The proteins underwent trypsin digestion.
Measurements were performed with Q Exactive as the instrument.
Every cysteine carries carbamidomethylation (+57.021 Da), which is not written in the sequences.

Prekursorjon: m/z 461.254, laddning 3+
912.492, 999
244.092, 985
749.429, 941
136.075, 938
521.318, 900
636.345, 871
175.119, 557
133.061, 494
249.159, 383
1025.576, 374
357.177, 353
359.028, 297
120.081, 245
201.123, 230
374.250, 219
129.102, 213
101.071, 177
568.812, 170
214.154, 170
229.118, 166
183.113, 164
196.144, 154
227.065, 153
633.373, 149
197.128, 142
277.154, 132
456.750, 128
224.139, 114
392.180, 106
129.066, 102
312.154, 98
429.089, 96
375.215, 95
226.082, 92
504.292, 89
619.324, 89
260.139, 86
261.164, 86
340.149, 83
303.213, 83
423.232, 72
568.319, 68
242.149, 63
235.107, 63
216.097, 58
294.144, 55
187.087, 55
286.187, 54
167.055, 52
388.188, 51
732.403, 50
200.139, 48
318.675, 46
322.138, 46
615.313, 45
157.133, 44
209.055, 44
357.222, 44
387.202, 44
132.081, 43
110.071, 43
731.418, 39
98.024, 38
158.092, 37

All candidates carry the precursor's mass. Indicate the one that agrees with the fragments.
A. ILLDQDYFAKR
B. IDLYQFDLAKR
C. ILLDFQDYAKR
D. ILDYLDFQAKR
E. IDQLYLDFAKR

E fits best. Matched b and y ions stand at 5 for A, 6 for B, 3 for C, 3 for D and 14 for E.

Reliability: 99%
Annotated peaks: immonium Q = 101.071, immonium F = 120.081, immonium Y = 136.075, y1-NH3 = 158.092, y1 = 175.119, int. AK = 200.139, a2 = 201.123, int. QL-CO = 214.154, int. DQ-CO = 216.097, b2 = 229.118, int. QL = 242.149, int. DQ = 244.092, int. LY-CO = 249.159, y4^2 = 261.164, int. LY = 277.154, y2-NH3 = 286.187, y2 = 303.213, y5^2 = 318.675, b3-NH3 = 340.149, b3 = 357.177, y3-NH3 = 357.222, y3 = 374.250, y6^2 = 375.215, int. YLD = 392.180, y7^2 = 456.750, y4-NH3 = 504.292, y4 = 521.318, y9-H2O^2 = 568.319, y9-NH3^2 = 568.812, b5-H2O = 615.313, y5-NH3 = 619.324, y5 = 636.345, y6-H2O = 731.418, y6-NH3 = 732.403, y6 = 749.429, y7 = 912.492, y8 = 1025.576